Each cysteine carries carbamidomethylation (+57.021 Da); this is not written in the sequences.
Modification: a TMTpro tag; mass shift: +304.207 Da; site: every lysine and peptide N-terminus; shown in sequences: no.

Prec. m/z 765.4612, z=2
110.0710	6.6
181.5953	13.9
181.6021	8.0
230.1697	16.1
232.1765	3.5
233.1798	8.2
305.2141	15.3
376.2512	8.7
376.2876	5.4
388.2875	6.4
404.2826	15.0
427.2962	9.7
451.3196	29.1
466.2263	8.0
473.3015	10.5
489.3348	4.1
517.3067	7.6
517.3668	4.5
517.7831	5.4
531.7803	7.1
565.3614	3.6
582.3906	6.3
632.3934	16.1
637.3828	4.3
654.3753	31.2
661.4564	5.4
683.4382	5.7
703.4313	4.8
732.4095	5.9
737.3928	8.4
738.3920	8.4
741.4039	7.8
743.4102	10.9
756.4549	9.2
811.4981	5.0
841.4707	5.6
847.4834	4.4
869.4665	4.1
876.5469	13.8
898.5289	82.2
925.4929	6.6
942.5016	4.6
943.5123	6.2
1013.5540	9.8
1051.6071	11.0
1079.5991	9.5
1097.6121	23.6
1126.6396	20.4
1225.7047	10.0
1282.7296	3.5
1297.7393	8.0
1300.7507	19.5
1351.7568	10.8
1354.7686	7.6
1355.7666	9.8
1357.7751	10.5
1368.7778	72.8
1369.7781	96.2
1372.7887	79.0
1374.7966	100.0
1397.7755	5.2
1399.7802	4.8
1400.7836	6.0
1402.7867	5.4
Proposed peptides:
1. VLDSGAPIK + a sodium ion in place of a proton (+21.982 Da) (site open) | probable, 90%
Source protein: ATP synthase F(1) complex catalytic subunit beta, mitochondrial (Atp5f1b, P56480) | Organism: Mus musculus | Neutral mass: 1528.908 Da
Marked peaks: 305.2141 -> cleaved tag, 376.2876 -> a1, 404.2826 -> b1, 451.3196 -> y1, 517.3668 -> b2, 654.3753 -> b3, 661.4564 -> y3, 741.4039 -> b4, 756.4549 -> precursor-H2O++, 841.4707 -> a6, 869.4665 -> b6, 876.5469 -> y6, 1013.5540 -> y7, 1051.6071 -> a8, 1079.5991 -> b8, 1126.6396 -> y8

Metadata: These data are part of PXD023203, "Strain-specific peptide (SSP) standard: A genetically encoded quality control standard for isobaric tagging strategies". Origin (species): Mus musculus. The sample: material: liver; mixed channels: liver from 8 mouse strains (129S1/SvImJ, A/J, C57BL/6J, CAST/EiJ, NOD/ShiLtJ, NZO/HlLtJ, PWK/PhJ, WSB/EiJ). The enzyme used for digestion was trypsin. Spectra from Orbitrap Eclipse, fragmentation method HCD.